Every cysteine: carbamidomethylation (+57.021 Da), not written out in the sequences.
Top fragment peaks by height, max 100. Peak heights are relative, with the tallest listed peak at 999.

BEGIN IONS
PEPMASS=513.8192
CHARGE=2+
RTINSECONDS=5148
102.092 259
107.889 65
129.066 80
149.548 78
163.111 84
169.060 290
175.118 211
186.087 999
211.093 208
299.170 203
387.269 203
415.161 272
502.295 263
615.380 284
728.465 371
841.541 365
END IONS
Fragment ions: {"175.118": "y1", "387.269": "y3", "502.295": "y4", "615.380": "y5", "728.465": "y6", "841.541": "y7", "186.087": "b2", "299.170": "b3", "169.060": "b2-NH3"}
What it could be: {"GQLLLDVLR": "confident, 99%"}
Mods: none
Chemical formula: C46H83N13O13
Monoisotopic mass: 1025.6233 Da
Error: +0.5 ppm
Explained intensity: 75%
Neutral mass: 1025.624 Da
Order not fixed by the main ion series: G1-Q2, V7-L8

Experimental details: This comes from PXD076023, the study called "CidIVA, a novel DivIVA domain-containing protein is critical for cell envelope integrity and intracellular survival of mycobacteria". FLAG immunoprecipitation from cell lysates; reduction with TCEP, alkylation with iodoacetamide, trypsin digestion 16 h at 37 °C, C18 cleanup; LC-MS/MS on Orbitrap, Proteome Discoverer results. Recorded for this sample: organism: Mycobacterium smegmatis; material: cell lysate immunoprecipitate; treatment: anti-FLAG pull-down; time: 12 h growth. The protease used was trypsin. Acquisition: HCD on orbitrap.